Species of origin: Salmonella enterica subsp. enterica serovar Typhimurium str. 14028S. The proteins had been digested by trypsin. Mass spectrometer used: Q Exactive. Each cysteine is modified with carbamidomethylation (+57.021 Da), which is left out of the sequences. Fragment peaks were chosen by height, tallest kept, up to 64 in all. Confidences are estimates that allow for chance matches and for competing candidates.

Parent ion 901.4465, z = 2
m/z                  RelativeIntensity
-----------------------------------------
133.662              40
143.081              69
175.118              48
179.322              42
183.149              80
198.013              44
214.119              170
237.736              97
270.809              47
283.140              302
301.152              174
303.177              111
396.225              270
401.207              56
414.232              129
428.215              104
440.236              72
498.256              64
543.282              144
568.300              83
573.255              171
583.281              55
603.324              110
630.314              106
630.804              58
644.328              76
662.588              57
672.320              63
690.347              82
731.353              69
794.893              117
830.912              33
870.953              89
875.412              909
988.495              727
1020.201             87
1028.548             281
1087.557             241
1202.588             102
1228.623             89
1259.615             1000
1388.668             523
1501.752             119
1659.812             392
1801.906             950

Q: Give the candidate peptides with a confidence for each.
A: (carb)-VASLEGDVLGSYQHGAR
Estimated confidence: 0.85

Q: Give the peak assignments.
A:
175.118 → y1+
303.177 → y3+
440.236 → y4+
568.300 → y5+
731.353 → y6+
875.412 → y8+
988.495 → y9+
1087.557 → y10+
1202.588 → y11+
1259.615 → y12+
630.314 → y12++
1388.668 → y13+
1501.752 → y14+
794.893 → y15++
1659.812 → y16+
143.081 → b1+
214.119 → b2+
301.152 → b3+
414.232 → b4+
543.282 → b5+
283.140 → b3-H2O+
396.225 → b4-H2O+

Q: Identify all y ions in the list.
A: y1, y3, y4, y5, y6, y8, y9, y10, y11, y12, y13, y14, y15 and y16.

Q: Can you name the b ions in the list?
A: b1, b2, b3, b4 and b5.

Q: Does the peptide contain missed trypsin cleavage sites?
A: No.